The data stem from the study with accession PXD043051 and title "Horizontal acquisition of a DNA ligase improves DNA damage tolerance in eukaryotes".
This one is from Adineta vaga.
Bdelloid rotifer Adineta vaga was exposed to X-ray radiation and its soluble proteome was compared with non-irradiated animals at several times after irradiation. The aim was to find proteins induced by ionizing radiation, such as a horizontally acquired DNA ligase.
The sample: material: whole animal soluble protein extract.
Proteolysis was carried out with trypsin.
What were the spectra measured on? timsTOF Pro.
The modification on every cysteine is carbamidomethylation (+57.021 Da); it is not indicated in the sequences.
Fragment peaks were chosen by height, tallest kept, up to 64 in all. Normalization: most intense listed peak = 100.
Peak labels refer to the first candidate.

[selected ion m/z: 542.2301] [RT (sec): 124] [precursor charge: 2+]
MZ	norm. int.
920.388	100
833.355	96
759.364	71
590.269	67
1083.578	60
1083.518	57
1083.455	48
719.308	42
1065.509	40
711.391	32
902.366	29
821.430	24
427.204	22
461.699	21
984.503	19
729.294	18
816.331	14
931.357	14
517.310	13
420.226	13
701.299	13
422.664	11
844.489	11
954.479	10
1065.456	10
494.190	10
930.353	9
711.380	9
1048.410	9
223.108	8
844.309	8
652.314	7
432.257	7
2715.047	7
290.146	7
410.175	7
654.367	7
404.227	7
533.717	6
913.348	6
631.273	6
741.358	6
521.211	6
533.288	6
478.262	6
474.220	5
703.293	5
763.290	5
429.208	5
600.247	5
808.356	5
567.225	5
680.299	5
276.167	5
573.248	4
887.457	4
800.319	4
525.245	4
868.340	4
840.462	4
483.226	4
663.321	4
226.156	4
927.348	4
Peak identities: y2 = 290.146, y3 = 427.204, y4 = 590.269, y5 = 719.308, y6 = 833.355, y7 = 920.388, b4 = 494.190, y3-NH3 = 410.175, y4-NH3 = 573.248, y5-H2O = 701.299, y6-NH3 = 816.331, y7-H2O = 902.366, a2 = 223.108, p-NH3 2+ = 533.717, p = 1083.455
Possible sequences:
#1 YSNEYHDR [0.99]
Mods: none
Elemental formula: C46H62N14O17
Precursor error: +3.6 ppm
Intensity explained: 44%
Apparently also in the isolation window: EDQGHLQTR (2+), giving y2 = 276.167, y3 = 404.227, y4 = 517.310, y5 = 654.367, b6 = 680.299, y6 = 711.391, b7 = 808.356, y8 = 954.479